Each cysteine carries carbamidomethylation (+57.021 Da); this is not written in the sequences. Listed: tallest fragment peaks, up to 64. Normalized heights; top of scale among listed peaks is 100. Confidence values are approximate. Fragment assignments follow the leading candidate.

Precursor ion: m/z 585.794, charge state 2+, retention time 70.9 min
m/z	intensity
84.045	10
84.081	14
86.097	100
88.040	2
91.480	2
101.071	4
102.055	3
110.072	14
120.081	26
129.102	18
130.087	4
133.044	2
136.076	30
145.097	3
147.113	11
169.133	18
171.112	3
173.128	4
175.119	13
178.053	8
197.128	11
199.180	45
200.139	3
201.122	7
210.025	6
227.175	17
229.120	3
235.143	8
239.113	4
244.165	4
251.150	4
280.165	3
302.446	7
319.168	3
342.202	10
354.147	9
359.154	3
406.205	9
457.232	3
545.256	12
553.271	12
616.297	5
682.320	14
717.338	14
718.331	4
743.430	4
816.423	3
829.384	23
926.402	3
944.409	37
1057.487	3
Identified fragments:
  84.045 immonium E-18
  86.097 immonium L/I
  88.040 immonium D
  102.055 immonium E
  120.081 immonium F
  175.119 y1
  199.180 a2
  201.122 int. LD-28
  227.175 b2
  229.120 int. LD
  319.168 y3
  342.202 b3
  406.205 y4
  553.271 y5
  682.320 y6
  829.384 y7
  926.402 y8-18
  944.409 y8
  1057.487 y9
Best hit: LLDFEFSSGR (very high, 99%)
Elemental formula: C53H79N13O17
Bond coverage: 8 of 9
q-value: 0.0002
Species: Homo sapiens
Measured neutral mass: 1169.573 Da

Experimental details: The biological material was derived from Homo sapiens. Conditions of this sample: material: depleted plasma; treatment: adalimumab; clinical group: axial spondyloarthritis, responder. Protease for the digest: trypsin. The mass spectrometer was Q Exactive HF.